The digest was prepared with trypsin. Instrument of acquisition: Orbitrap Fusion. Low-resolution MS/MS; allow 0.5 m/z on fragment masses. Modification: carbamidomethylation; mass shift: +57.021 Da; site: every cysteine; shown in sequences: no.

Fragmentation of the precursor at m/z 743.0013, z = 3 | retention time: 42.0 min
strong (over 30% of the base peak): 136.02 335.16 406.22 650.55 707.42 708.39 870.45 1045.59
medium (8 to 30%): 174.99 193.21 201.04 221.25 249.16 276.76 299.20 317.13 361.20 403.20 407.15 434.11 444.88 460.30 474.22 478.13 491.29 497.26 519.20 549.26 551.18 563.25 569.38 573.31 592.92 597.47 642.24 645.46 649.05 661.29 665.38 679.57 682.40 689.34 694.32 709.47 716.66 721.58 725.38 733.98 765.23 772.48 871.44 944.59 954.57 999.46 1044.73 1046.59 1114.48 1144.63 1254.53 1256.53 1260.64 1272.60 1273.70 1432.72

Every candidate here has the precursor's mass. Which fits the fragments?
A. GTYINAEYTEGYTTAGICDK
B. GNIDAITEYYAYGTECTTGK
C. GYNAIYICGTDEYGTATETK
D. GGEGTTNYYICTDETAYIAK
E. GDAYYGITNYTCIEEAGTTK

C, GYNAIYICGTDEYGTATETK. How many b and y ions match? 1 for A, 2 for B, 15 for C, 1 for D and 4 for E.

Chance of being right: 0.99
Fragment assignments: {"y7": 707.42, "y8": 870.45, "b4": 406.22, "y7 M+1": 708.39, "Imm-Y": 136.02, "b3": 335.16, "y6": 650.55, "y9": 999.46, "y12": 1272.60, "y10": 1114.48, "y8 M+1": 871.44, "y5": 549.26, "y7-H2O": 689.34, "b6-NH3": 665.38, "a2": 193.21, "y13": 1432.72, "a5": 491.29, "b5": 519.20, "b2": 221.25, "b3-H2O": 317.13, "b12^2": 679.57, "y12-H2O": 1254.53, "b6": 682.40, "b4 M+1": 407.15, "y4-H2O": 460.30}